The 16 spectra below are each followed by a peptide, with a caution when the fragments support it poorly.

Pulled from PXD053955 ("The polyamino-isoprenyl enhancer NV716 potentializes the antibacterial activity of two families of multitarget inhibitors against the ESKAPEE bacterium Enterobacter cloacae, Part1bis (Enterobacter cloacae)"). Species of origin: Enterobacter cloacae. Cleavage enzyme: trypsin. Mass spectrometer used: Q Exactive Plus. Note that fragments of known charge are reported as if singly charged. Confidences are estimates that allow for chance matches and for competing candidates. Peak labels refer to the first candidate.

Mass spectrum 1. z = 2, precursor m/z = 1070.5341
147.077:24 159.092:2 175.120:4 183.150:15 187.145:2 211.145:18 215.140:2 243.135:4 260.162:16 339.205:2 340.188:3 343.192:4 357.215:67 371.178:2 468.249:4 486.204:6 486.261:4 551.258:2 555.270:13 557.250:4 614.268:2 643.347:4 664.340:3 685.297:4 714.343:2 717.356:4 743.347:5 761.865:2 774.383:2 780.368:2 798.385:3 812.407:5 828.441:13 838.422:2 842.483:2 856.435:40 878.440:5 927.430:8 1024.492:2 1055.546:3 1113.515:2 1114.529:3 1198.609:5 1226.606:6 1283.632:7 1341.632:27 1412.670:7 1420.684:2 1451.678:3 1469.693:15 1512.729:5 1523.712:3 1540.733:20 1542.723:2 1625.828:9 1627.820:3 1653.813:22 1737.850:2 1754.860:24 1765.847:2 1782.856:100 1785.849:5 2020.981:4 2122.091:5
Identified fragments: 147.077: y1 +Q | 260.162: y2 +L | 357.215: y3 +P | 486.261: y4 +E | 1283.632: y12 | 343.192: b2 +RW | 555.270: b4 +PD | 743.347: b6 +ST | 856.435: b7 +L | 1113.515: b9 +PC(+57.02) | 1226.606: b10 +L | 1341.632: b11 +D | 1412.670: b12 +A | 1469.693: b13 +G | 1540.733: b14 +A | 1653.813: b15 +L | 1782.856: b16 +E | 243.135: y2-NH3 | 339.205: y3-H2O | 340.188: y3-NH3 | 468.249: y4-H2O | 838.422: b7-H2O | 1451.678: b13-H2O | 1523.712: b14-NH3 | 761.865: b14-H2O 2+ | 828.441: a7 | 1198.609: a10 | 1512.729: a14 | 1625.828: a15 | 1754.860: a16 | 183.150: internal-LP-CO | 187.145: internal-TL-CO | 211.145: internal-LP | 215.140: internal-TL | 371.178: internal-LPC(+57.02) | 486.204: internal-WPDS | 159.092: Imm-W
Plausible peptides:
* RWPDSTLPC(+57.02)LDAGALEPLQ via the M+1 peak (firm, 99%)
Modified residues: carbamidomethylation on C9; Molecular formula: C94H147N25O30S; Bonds covered: 14 of 18; Taxon: Enterobacter cloacae; Observed mass: 2139.054 Da (M+1 peak)

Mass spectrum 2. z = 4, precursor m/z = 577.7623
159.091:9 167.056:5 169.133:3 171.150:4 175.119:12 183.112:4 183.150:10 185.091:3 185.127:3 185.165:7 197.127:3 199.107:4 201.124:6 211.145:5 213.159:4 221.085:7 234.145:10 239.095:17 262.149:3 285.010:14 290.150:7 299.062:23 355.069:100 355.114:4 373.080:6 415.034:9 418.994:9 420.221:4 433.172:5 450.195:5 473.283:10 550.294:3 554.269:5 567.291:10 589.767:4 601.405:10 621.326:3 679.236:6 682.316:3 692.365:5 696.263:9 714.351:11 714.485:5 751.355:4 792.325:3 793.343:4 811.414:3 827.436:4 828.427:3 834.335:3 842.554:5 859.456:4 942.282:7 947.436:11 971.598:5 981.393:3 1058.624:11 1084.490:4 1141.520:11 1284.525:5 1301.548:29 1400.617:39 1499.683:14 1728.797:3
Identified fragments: 234.145: y2 +SK | 420.221: y3 +W | 567.291: y4 +F | 682.316: y5 +D | 947.436: y7 +HQ | 1084.490: y8 +H | 1141.520: y9 +G | 1301.548: y10 +C(+57.02) | 1400.617: y11 +V | 1499.683: y12 +V | 450.195: b3 +K(+43.01)YD | 696.263: b5 +MD | 793.343: y6-NH3 | 1284.525: y10-NH3 | 433.172: b3-NH3 | 679.236: b5-NH3 | 792.325: b6-NH3 | 159.091: Imm-W
Plausible peptides:
* K(+43.01)YDMDLVVC(+57.02)GHHQDFWSK (tentative, 45%)
* (+43.01)-KYDMDLVVC(+57.02)GHHQDFWSK (tentative, 45%)
These differ only in where the modification sits.
Taxon: Enterobacter cloacae; Observed mass: 2307.020 Da

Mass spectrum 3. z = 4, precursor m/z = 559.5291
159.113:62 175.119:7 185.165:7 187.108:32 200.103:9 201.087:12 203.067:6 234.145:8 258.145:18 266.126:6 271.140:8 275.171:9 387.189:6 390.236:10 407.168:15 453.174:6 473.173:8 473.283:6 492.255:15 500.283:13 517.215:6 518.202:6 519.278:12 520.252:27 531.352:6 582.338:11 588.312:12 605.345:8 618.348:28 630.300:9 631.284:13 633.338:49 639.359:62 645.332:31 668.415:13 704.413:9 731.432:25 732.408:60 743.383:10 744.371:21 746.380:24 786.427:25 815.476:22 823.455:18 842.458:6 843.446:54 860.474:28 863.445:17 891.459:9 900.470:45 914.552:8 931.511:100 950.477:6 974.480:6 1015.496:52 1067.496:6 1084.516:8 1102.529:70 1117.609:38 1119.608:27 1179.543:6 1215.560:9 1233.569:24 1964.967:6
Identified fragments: 275.171: y2 +QK | 582.338: y5 +GIH | 639.359: y6 +G | 786.427: y7 +F | 843.446: y8 +G | 900.470: y9 +G | 1015.496: y10 +N(+0.98) | 1102.529: y11 +S | 1233.569: y12 +M | 1964.967: y19 | 271.140: b3 +AAQ | 258.145: y2-NH3 | 1084.516: y11-H2O | 1215.560: y12-H2O | 974.480: y19-NH3 2+ | 407.168: internal-PGDH | 520.252: internal-PGDHI | 633.338: internal-PGDHIL
Plausible peptides:
* AAQPGDHILVMSN(+0.98)GGFGGIHQK (good, 90%)
Modified residues: deamidation on N13; Molecular formula: C97H151N29O30S; Bonds covered: 10 of 21; Observed mass: 2234.087 Da

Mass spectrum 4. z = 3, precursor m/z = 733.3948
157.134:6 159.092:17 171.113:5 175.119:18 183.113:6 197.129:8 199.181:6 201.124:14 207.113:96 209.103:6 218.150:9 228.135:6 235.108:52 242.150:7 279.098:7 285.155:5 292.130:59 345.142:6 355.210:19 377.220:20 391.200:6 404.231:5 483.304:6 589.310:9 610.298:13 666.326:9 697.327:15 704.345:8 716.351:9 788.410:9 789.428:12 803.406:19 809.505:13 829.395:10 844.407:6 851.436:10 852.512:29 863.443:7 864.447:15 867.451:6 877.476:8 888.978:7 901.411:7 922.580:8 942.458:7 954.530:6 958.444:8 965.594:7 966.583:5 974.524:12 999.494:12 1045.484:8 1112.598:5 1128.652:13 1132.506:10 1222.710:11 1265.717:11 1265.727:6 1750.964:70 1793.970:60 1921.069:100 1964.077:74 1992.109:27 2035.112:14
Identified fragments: 218.150: y2 +AK | 355.210: y3 +H | 852.512: y8 | 965.594: y9 +I | 483.304: y9 2+ | 1128.652: y10 +Y | 1265.717: y11 +H | 1793.970: y16 | 1964.077: y18 +GL | 2035.112: y19 +A | 235.108: b2 +YA | 292.130: b3 +G | 201.124: y2-NH3 | 888.978: y16-NH3 2+ | 207.113: a2 | 171.113: internal-GL | 209.103: internal-HA | 228.135: internal-IGG | 242.150: internal-AGL | 345.142: internal-SEQ | 391.200: internal-YIGG
Plausible peptides:
* YAGLSEQALHYIGGVIK(+43.01)HAK (speculative, 35%)
* something unlisted (fair, 65%)
Observed mass: 2197.163 Da

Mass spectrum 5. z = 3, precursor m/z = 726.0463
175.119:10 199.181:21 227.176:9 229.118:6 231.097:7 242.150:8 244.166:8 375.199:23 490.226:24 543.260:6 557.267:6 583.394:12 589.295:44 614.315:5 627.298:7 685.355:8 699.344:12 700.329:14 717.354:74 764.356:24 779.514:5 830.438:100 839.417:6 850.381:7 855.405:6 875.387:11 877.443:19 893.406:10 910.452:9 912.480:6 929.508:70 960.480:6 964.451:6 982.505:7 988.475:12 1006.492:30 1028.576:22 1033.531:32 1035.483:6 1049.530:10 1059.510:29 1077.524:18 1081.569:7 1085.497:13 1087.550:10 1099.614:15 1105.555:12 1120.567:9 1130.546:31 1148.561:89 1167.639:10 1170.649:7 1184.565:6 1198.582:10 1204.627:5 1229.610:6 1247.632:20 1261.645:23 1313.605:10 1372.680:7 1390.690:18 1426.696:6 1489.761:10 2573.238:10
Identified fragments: 175.119: y1 +R | 375.199: y3 +AE | 490.226: y4 +D | 589.295: y5 +V | 717.354: y6 +Q | 830.438: y7 +L | 929.508: y8 +V | 1028.576: y9 +V | 1099.614: y10 +A | 1170.649: y11 +A | 764.356: b6 | 893.406: b7 +E | 1006.492: b8 +I | 1077.524: b9 +A | 1148.561: b10 +A | 1247.632: b11 +V | 699.344: y6-H2O | 700.329: y6-NH3 | 912.480: y8-NH3 | 875.387: b7-H2O | 988.475: b8-H2O | 1059.510: b9-H2O | 1130.546: b10-H2O | 1229.610: b11-H2O | 1049.530: a9 | 1120.567: a10 | 242.150: internal-LQ
Plausible peptides:
* EYKK(+43.01)GDEIAAVVLQVDAER (tentative, 50%)
* EYK(+43.01)KGDEIAAVVLQVDAER (speculative, 35%)
These differ only in where the modification sits.
Taxon: Enterobacter cloacae; Observed mass: 2175.117 Da

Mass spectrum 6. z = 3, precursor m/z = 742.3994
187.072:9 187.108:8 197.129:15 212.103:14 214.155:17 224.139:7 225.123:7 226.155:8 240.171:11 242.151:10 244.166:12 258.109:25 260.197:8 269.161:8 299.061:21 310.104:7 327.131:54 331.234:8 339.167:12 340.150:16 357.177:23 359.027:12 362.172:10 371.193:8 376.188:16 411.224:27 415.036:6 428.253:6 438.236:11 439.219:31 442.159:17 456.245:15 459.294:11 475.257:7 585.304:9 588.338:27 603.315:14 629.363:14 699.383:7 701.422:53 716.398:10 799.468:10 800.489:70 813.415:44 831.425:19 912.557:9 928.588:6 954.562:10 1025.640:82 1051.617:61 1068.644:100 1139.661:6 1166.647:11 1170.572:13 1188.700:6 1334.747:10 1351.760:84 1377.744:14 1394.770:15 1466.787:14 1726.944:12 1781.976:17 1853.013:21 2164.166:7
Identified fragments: 260.197: y2 +LK | 331.234: y3 +A | 459.294: y4 +Q | 588.338: y5 +E | 701.422: y6 +I | 800.489: y7 +V | 1068.644: y9 +PK(+43.01) | 1394.770: y12 +PND | 242.151: b2 +QL | 357.177: b3 +D | 456.245: b4 +V | 603.315: b5 +F | 716.398: b6 +L | 831.425: b7 +D | 954.562: y8-NH3 | 1051.617: y9-NH3 | 1166.647: y10-NH3 | 1377.744: y12-NH3 | 224.139: b2-H2O | 225.123: b2-NH3 | 339.167: b3-H2O | 340.150: b3-NH3 | 438.236: b4-H2O | 439.219: b4-NH3 | 585.304: b5-H2O | 813.415: b7-H2O | 214.155: a2 | 428.253: a4 | 212.103: internal-PN | 258.109: internal-EQ | 269.161: internal-PK(+43.01) | 327.131: internal-DPN | 362.172: internal-DVF | 371.193: internal-IEQ | 376.188: internal-FLD | 442.159: internal-DPND | 475.257: internal-LDVF
Plausible peptides:
* QLDVFLDPNDPK(+43.01)VIEQALK (good, 90%)
Modified residues: carbamylation on K12; Molecular formula: C100H161N25O32; Bonds covered: 13 of 18; Taxon: Enterobacter cloacae; Observed mass: 2224.176 Da

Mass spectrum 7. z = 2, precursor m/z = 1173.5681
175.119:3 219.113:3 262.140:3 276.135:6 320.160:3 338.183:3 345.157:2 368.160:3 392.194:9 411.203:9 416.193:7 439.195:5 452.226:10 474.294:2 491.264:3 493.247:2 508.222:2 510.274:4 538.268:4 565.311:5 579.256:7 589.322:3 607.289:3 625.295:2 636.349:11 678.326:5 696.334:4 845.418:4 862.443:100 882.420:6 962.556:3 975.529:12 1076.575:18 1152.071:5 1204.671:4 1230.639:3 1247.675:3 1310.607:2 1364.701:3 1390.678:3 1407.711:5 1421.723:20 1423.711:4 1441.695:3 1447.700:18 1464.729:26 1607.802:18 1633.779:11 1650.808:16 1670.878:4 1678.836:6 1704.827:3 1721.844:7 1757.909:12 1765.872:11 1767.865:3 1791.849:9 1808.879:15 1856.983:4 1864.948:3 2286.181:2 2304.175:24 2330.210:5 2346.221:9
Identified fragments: 175.119: y1 +R | 338.183: y2 +Y | 452.226: y3 +N | 565.311: y4 +I | 636.349: y5 +A | 862.443: y7 +PE | 975.529: y8 +I | 1076.575: y9 +T | 1247.675: y10 +K(+43.01) | 1407.711: y11 +C(+57.02) | 1464.729: y12 +G | 1650.808: y13 +W | 1721.844: y14 +A | 1808.879: y15 +S | 219.113: b2 +AF | 276.135: b3 +G | 439.195: b4 +Y | 538.268: b5 +V | 625.295: b6 +S | 696.334: b7 +A | 882.420: b8 +W | 845.418: y7-NH3 | 1230.639: y10-NH3 | 1390.678: y11-NH3 | 1447.700: y12-NH3 | 1633.779: y13-NH3 | 1704.827: y14-NH3 | 1791.849: y15-NH3 | 607.289: b6-H2O | 678.326: b7-H2O | 411.203: a4 | 510.274: a5 | 320.160: internal-GYV | 345.157: internal-SAW | 368.160: internal-FGY
Plausible peptides:
* AFGYVSAWGC(+57.02)K(+43.01)TIPEAINYR (good, 90%)
Modified residues: carbamidomethylation on C10 and carbamylation on K11; Molecular formula: C107H156N28O30S; Bonds covered: 17 of 19; Observed mass: 2345.122 Da

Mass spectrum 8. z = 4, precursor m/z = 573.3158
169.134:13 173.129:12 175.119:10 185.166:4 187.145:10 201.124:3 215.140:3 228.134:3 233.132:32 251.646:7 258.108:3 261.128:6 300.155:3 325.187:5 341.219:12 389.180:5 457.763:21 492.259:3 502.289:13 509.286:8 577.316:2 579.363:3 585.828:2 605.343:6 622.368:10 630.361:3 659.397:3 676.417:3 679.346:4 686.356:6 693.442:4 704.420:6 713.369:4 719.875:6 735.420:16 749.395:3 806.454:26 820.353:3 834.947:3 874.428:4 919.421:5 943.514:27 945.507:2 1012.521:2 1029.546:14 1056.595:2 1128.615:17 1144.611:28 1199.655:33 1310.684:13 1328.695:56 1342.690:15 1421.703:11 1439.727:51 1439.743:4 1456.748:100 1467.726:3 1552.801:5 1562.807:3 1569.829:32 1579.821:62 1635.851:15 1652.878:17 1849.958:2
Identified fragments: 175.119: y1 +R | 735.420: y6 | 806.454: y7 +A | 943.514: y8 +H | 1056.595: y9 +L | 585.828: y10 2+ +N | 1342.690: y12 +GD | 1456.748: y13 +N | 1569.829: y14 +I | 834.947: y15 2+ +V | 201.124: b2 +SL | 509.286: b4 +K(+43.01)H | 622.368: b5 +I | 577.316: y10-NH3 2+ | 1552.801: y14-NH3 | 492.259: b4-NH3 | 605.343: b5-NH3 | 173.129: a2 | 228.134: internal-IN
Plausible peptides:
* SLK(+43.01)HIVINGDNLHAYLGVQR (fair, 80%)
* something unlisted (speculative, 20%)
Observed mass: 2289.234 Da

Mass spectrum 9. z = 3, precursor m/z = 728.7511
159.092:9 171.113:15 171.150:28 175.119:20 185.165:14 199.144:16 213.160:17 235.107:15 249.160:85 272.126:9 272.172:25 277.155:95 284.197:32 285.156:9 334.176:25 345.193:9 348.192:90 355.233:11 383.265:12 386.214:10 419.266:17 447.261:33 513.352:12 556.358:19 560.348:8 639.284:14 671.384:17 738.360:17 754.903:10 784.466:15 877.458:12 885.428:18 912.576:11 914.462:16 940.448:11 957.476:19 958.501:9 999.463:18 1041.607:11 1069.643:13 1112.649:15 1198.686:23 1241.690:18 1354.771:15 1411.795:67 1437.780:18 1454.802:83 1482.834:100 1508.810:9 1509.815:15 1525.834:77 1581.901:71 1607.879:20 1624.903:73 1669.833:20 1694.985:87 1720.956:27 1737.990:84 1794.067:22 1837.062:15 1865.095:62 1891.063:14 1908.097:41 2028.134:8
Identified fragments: 175.119: y1 +R | 272.172: y2 +P | 556.358: y4 +K(+43.01)L | 671.384: y5 +D | 784.466: y6 +L | 1041.607: y8 +EK | 1112.649: y9 +A | 1241.690: y10 +E | 1454.802: y13 +GGV | 1525.834: y14 +A | 1624.903: y15 +V | 1737.990: y16 +L | 1837.062: y17 +V | 1908.097: y18 +A | 277.155: b2 +IY | 348.192: b3 +A | 447.261: b4 +V | 560.348: b5 +L | 1437.780: y13-NH3 | 1508.810: y14-NH3 | 754.903: y14-NH3 2+ | 1607.879: y15-NH3 | 1720.956: y16-NH3 | 1891.063: y18-NH3 | 249.160: a2 | 419.266: a4 | 171.113: internal-AV | 185.165: internal-VL-CO | 213.160: internal-VL | 235.107: internal-YA | 284.197: internal-AVL | 285.156: internal-VAGG | 334.176: internal-YAV | 383.265: internal-AVLV | 1509.815: y14-NH3 isotope
Plausible peptides:
* IYAVLVAGGVEAEKLDK(+43.01)LPR (good, 90%)
Modified residues: carbamylation on K17; Molecular formula: C99H166N26O29; Bonds covered: 14 of 19; Observed mass: 2183.231 Da

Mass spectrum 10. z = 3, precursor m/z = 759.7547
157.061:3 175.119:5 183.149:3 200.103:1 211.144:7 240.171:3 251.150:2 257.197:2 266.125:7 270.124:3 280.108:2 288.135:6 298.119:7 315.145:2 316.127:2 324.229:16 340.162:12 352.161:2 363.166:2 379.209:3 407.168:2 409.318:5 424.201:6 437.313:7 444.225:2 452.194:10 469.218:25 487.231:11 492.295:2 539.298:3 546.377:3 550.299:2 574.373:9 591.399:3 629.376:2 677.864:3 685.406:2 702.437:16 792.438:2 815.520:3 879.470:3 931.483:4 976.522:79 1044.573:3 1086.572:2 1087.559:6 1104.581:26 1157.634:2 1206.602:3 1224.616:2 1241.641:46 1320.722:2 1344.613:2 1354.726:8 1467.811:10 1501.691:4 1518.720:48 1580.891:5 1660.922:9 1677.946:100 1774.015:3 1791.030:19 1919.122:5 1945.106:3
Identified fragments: 175.119: y1 +R | 629.376: y5 | 792.438: y6 +Y | 879.470: y7 +S | 976.522: y8 +P | 1104.581: y9 +Q | 1241.641: y10 +H | 1354.726: y11 +I | 677.864: y11 2+ | 1467.811: y12 +L | 1580.891: y13 +L | 1677.946: y14 +P | 1791.030: y15 +I | 316.127: b2 +EW | 487.231: b3 +K(+43.01) | 1086.572: y9-H2O | 1087.559: y9-NH3 | 1224.616: y10-NH3 | 1660.922: y14-NH3 | 1774.015: y15-NH3 | 1945.106: y16-NH3 | 298.119: b2-H2O | 469.218: b3-H2O | 288.135: a2 | 183.149: internal-IP-CO | 211.144: internal-IP | 251.150: internal-IH | 266.125: internal-HQ | 324.229: internal-IPL | 379.209: internal-IHQ | 437.313: internal-IPLL | 492.295: internal-LIHQ | 574.373: internal-PLLIH
Plausible peptides:
* EWK(+43.01)IPLLIHQPSYNLLNR (good, 90%)
Modified residues: carbamylation on K3; Molecular formula: C106H165N29O27; Bonds covered: 13 of 17; Observed mass: 2276.242 Da

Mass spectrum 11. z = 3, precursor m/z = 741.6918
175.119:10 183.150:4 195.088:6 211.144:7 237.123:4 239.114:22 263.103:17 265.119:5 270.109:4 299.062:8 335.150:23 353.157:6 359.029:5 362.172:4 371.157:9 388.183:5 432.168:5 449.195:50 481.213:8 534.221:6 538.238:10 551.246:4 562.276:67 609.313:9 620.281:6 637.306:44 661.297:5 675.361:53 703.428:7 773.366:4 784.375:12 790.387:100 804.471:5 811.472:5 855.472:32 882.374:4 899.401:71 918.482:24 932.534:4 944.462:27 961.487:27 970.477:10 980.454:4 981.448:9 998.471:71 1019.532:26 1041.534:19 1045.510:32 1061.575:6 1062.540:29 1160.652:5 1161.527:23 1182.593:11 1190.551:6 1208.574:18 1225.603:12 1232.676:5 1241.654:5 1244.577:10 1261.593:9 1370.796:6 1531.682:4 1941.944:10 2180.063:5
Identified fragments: 175.119: y1 +R | 335.150: y2 +C(+57.02) | 449.195: y3 +N | 562.276: y4 +L | 675.361: y5 +I | 790.387: y6 +D | 961.487: y7 +K(+43.01) | 1062.540: y8 +T | 1225.603: y9 +Y | 239.114: b2 +TH | 353.157: b3 +N | 481.213: b4 +Q | 538.238: b5 +G | 637.306: b6 +V | 784.375: b7 +F | 899.401: b8 +D | 998.471: b9 +V | 1161.527: b10 +Y | 432.168: y3-NH3 | 773.366: y6-NH3 | 944.462: y7-NH3 | 1045.510: y8-NH3 | 1208.574: y9-NH3 | 620.281: b6-NH3 | 882.374: b8-NH3 | 980.454: b9-H2O | 981.448: b9-NH3 | 1244.577: b11-H2O | 1531.682: b13-NH3 | 609.313: a6 | 970.477: a9 | 237.123: internal-YT-CO | 263.103: internal-FD | 265.119: internal-YT | 362.172: internal-VFD | 388.183: internal-TK(+43.01)D | 551.246: internal-YTK(+43.01)D
Plausible peptides:
* THNQGVFDVYTK(+43.01)DILNC(+57.02)R (good, 90%)
Modified residues: carbamylation on K12 and carbamidomethylation on C17; Molecular formula: C95H147N29O31S; Bonds covered: 16 of 17; Observed mass: 2222.054 Da

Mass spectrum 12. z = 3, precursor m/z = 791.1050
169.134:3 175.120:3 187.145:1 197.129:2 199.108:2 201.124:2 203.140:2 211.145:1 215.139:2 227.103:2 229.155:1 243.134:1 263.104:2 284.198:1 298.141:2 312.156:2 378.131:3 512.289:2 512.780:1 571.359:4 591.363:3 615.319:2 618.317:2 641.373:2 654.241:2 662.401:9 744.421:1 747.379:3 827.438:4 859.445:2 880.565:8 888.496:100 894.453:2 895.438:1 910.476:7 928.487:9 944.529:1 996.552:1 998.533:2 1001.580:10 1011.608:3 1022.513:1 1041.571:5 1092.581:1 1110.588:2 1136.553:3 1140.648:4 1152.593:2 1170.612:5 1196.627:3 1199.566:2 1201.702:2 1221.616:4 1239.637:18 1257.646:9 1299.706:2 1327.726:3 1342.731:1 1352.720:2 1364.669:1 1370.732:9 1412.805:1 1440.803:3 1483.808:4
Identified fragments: 175.120: y1 +R | 591.363: y5 | 662.401: y6 +A | 888.496: y8 +PE | 1001.580: y9 +I | 1201.702: y11 +SL | 641.373: b5 | 827.438: b7 +GE | 928.487: b8 +T | 1041.571: b9 +L | 1170.612: b10 +E | 1257.646: b11 +S | 1370.732: b12 +L | 1483.808: b13 +I | 910.476: b8-H2O | 512.289: b9-H2O 2+ | 512.780: b9-NH3 2+ | 1239.637: b11-H2O | 1352.720: b12-H2O | 1342.731: a12 | 187.145: internal-TL-CO | 197.129: internal-TL-H2O | 199.108: internal-PE-CO | 201.124: internal-SL | 211.145: internal-IP | 215.139: internal-TL | 227.103: internal-PE | 243.134: internal-LE | 298.141: internal-PEA | 615.319: internal-PEAFAV
Plausible peptides:
* ARLEK(+43.01)GETLESLIPEAFAVVR (good, 90%)
Modified residues: carbamylation on K5; Molecular formula: C105H175N29O33; Bonds covered: 11 of 20; Observed mass: 2370.293 Da

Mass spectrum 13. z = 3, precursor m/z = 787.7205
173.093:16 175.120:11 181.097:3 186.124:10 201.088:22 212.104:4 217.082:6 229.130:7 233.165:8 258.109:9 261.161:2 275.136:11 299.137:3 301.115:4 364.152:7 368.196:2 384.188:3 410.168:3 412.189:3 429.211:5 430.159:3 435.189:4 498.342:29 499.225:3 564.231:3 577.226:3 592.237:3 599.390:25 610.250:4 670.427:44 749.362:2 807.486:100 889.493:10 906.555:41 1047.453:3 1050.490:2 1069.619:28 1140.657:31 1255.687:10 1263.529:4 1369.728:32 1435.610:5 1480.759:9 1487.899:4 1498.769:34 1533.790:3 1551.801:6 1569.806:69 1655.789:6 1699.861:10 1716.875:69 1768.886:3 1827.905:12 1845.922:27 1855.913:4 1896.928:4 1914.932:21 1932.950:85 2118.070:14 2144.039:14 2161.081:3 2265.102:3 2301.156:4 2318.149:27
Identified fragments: 175.120: y1 +R | 498.342: y4 +PLI | 599.390: y5 +T | 670.427: y6 +A | 807.486: y7 +H | 906.555: y8 +V | 1069.619: y9 +Y | 1140.657: y10 +A | 1255.687: y11 +D | 1369.728: y12 +N | 1498.769: y13 +E | 1569.806: y14 +A | 1716.875: y15 +F | 1845.922: y16 +E | 1932.950: y17 +S | 2161.081: y19 +GK(+43.01) | 201.088: b2 +AE | 258.109: b3 +G | 429.211: b4 +K(+43.01) | 1480.759: y13-H2O | 1551.801: y14-H2O | 1699.861: y15-NH3 | 1827.905: y16-H2O | 1914.932: y17-H2O | 2144.039: y19-NH3 | 173.093: a2 | 217.082: internal-SE | 229.130: internal-GK(+43.01) | 301.115: internal-NDA | 364.152: internal-SEF | 430.159: internal-AEND | 435.189: internal-SEFA
Plausible peptides:
* AEGK(+43.01)SEFAENDAYVHATPLIR (good, 90%)
Modified residues: carbamylation on K4; Molecular formula: C103H157N29O35; Bonds covered: 17 of 20; Taxon: Enterobacter cloacae; Observed mass: 2360.140 Da

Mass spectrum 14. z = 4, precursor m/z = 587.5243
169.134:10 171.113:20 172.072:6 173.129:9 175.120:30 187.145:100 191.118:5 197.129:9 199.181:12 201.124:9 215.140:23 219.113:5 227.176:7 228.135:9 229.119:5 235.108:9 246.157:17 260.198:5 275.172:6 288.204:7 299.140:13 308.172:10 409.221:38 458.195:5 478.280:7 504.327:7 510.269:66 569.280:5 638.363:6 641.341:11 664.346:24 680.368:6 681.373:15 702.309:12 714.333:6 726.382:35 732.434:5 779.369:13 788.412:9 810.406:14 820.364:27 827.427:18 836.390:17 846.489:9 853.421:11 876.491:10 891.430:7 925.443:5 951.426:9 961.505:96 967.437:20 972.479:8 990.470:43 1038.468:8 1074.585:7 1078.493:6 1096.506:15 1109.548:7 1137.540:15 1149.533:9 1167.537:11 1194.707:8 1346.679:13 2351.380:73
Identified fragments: none
Plausible peptides: none found
Observed mass: 2346.068 Da

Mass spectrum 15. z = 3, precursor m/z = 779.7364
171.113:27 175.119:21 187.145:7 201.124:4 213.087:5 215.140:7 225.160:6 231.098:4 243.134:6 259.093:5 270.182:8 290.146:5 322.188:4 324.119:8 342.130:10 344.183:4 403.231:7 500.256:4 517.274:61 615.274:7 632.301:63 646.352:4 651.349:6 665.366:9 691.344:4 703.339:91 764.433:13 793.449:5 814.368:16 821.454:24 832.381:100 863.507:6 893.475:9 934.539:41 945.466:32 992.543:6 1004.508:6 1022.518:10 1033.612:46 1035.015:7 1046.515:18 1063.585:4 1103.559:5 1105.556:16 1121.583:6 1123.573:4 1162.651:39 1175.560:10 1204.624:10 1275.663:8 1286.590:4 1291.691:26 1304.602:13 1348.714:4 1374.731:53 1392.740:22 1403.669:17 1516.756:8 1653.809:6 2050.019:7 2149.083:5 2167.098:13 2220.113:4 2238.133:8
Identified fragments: 175.119: y1 +R | 290.146: y2 +D | 403.231: y3 +L | 517.274: y4 +N | 632.301: y5 +N(+0.98) | 703.339: y6 +A | 832.381: y7 +E | 945.466: y8 +L | 1046.515: y9 +T | 1175.560: y10 +E | 1304.602: y11 +E | 1403.669: y12 +V | 1516.756: y13 +I | 1653.809: y14 +H | 2167.098: y19 | 2238.133: y20 +A | 171.113: b2 +VA | 270.182: b3 +V | 821.454: b8 | 934.539: b9 +I | 1033.612: b10 +V | 1162.651: b11 +E | 1291.691: b12 +E | 646.352: b12 2+ | 1392.740: b13 +T | 615.274: y5-NH3 | 814.368: y7-H2O | 1286.590: y11-H2O | 2050.019: y18-H2O | 2149.083: y19-H2O | 2220.113: y20-H2O | 1374.731: b13-H2O | 187.145: internal-TL-CO | 201.124: internal-VT | 213.087: internal-TE-H2O | 215.140: internal-TL | 231.098: internal-TE | 243.134: internal-EL | 259.093: internal-EE | 322.188: internal-LAH | 344.183: internal-TEL
Plausible peptides:
* VAVTELAHIVEETLEAN(+0.98)NLDR (firm, 98%)
Modified residues: deamidation on N17; Molecular formula: C100H165N27O37; Bonds covered: 17 of 20; Taxon: Enterobacter cloacae; Observed mass: 2336.187 Da

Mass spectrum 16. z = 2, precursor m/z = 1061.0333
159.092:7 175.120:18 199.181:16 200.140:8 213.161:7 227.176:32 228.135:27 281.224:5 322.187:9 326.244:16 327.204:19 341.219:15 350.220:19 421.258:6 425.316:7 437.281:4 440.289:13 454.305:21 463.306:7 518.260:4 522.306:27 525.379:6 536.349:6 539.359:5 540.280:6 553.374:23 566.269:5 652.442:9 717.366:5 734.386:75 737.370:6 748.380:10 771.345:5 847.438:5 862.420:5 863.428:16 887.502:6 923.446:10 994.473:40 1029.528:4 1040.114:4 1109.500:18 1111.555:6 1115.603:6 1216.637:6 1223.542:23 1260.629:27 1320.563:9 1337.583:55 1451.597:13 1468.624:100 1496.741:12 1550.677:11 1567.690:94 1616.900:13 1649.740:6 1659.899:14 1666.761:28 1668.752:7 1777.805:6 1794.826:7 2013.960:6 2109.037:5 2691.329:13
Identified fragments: 175.120: y1 +R | 322.187: y2 +F | 421.258: y3 +V | 522.306: y4 +T | 734.386: y6 +PD | 863.428: y7 +E | 994.473: y8 +M | 1109.500: y9 +D | 1223.542: y10 +N | 1337.583: y11 +N | 1468.624: y12 +M | 1567.690: y13 +V | 1666.761: y14 +V | 1794.826: y15 +Q | 227.176: b2 +LL | 326.244: b3 +V | 454.305: b4 +Q | 553.374: b5 +V | 652.442: b6 +V | 717.366: y6-NH3 | 1320.563: y11-NH3 | 1451.597: y12-NH3 | 1550.677: y13-NH3 | 1649.740: y14-NH3 | 1777.805: y15-NH3 | 437.281: b4-NH3 | 536.349: b5-NH3 | 199.181: a2 | 525.379: a5 | 200.140: internal-VQ-CO | 213.161: internal-LV | 228.135: internal-VQ | 327.204: internal-VQV | 341.219: internal-LVQ | 440.289: internal-LVQV
Plausible peptides:
* LLVQVVMNNDMEPDTVFR via the M+1 peak (firm, 99%)
Modified residues: none; Molecular formula: C92H150N24O29S2; Bonds covered: 15 of 17; Taxon: Enterobacter cloacae; Observed mass: 2120.052 Da (M+1 peak)